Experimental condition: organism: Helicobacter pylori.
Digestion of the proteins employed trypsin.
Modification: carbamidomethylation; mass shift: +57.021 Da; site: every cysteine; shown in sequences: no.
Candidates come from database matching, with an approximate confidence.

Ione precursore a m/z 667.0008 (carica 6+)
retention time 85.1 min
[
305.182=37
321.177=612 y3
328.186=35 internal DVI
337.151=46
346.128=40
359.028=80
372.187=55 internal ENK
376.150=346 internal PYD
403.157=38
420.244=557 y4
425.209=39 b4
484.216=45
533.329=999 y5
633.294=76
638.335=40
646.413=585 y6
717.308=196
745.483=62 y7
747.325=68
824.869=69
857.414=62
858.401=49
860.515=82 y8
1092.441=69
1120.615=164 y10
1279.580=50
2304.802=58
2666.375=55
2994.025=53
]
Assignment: SISHNLHDLGHFCEIISSISEENKEPYDVILVSSK (uncertain)